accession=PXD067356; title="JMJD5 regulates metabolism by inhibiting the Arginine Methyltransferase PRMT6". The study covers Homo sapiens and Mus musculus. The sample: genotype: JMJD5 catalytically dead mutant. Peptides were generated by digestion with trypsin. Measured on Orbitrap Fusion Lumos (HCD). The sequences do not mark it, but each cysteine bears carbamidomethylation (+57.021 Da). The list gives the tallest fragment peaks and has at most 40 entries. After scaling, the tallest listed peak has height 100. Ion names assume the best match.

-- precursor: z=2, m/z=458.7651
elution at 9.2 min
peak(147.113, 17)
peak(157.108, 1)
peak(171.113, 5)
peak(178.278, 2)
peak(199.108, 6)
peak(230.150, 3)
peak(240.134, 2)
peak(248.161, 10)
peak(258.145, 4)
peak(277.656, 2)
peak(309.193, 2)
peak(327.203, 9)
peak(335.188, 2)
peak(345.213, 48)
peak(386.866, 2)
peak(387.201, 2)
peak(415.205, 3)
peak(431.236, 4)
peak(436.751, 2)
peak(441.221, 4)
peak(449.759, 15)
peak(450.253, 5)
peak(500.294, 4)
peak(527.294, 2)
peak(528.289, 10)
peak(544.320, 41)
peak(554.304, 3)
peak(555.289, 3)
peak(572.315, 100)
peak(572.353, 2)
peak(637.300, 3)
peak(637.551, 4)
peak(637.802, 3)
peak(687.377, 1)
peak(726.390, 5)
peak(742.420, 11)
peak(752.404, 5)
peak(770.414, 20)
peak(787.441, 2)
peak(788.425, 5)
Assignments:
147.113	y1
171.113	internal PT-CO
199.108	internal PT
230.150	y2-H2O
248.161	y2
277.656	b5-H2O^2+
327.203	y3-H2O
335.188	b6^2+
345.213	y3
441.221	b4-H2O
449.759	precursor-H2O^2+
450.253	precursor-NH3^2+
544.320	a5
554.304	b5-H2O
555.289	b5-NH3
572.315	b5
742.420	a7
752.404	b7-H2O
770.414	b7
Possible sequences:
- RNSTIPTK 0.90
Modifications: none
Elemental formula: C38H69N13O13
Monoisotopic mass: 915.5138 Da
Precursor error: +2.0 ppm
Matched intensity: 83%
Backbone bonds with an ion: 3 of 7
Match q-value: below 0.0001
Precursor neutral mass: 915.516 Da
Residues the ladder does not order: R1-I5